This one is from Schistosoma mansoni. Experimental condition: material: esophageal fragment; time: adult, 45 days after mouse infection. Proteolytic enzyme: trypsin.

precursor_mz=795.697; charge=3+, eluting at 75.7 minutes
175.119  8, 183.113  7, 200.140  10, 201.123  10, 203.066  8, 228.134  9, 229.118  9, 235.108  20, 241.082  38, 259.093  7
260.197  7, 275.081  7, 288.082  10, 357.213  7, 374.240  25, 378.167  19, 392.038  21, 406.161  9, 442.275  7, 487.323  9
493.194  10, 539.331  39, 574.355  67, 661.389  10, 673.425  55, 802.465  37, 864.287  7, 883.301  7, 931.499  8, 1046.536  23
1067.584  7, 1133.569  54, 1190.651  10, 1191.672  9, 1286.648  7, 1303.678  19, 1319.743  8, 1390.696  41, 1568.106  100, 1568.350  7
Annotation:
260.197	y2
374.240	y3
487.323	y4
574.355	y5
673.425	y6
802.465	y7
1046.536	y9
1133.569	y10
1303.678	y12
1390.696	y13
259.093	b2
406.161	b3
493.194	b4
357.213	y3-NH3
1286.648	y12-NH3
241.082	b2-H2O
864.287	b7-H2O
378.167	a3
183.113	int. LS-H2O
200.140	int. LN-CO
201.123	int. LS
203.066	int. SD
228.134	int. LN
229.118	int. EV
235.108	int. FS
275.081	int. NC(cam)
Putative IDs:
1. (ac)-TDFSDNC(cam)LSGLSDEEVSLNLK (confident, 99%)
Modified residues: acetylation on the N-terminus and carbamidomethylation on C7
Chemical formula: C99H157N25O41S
Monoisotopic mass: 2384.0690 Da
Matched intensity: 68%